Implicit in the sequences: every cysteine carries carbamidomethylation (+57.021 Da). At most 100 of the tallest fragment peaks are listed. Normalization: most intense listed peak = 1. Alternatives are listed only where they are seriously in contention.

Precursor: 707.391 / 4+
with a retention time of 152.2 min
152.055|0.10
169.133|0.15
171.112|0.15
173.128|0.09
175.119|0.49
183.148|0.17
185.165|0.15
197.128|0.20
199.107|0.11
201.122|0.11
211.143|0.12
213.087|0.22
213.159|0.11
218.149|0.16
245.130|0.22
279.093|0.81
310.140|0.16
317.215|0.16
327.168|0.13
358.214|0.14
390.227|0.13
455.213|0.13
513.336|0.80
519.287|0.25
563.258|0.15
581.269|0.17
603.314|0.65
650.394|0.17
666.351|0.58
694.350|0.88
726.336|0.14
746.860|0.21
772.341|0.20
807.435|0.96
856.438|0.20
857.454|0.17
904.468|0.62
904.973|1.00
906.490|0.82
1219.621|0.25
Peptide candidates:
1) ADAHSVLLVLPPDLFSDLMAAHPVVAK (90%)
Mods: none
Formula: C130H208N32O36S
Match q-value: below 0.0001
Protein's organism: Ruegeria pomeroyi
Order not fixed by the main ion series: A1-V6, P11-A21, P23-V24, A26-K27
Fragment assignments: 218.15 = y2; 317.22 = y3; 513.34 = y5; 650.39 = y6; 904.47 = y17++; 603.31 = y17+++; 581.27 = b6; 694.35 = b7; 807.44 = b8; 906.49 = b9; 201.12 = y2-NH3; 563.26 = b6-H2O; 666.35 = a7; 169.13 = int(PV-CO); 171.11 = int(VA); 183.15 = int(LP-CO); 185.17 = int(VL-CO); 197.13 = int(PV); 211.14 = int(LP); 213.09 = int(PD); 213.16 = int(VL); 245.13 = int(LM); 310.14 = int(PPD); 904.97 = y17++ isotope

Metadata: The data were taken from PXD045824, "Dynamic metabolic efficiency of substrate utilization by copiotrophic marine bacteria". The study covers Alteromonas macleodii and Ruegeria pomeroyi DSS-3. Experimental condition: strain: DSS-3; material: cells; medium: glucose + acetate. Peptides were produced with trypsin as the protease. Mass spectrometer used: Orbitrap Fusion.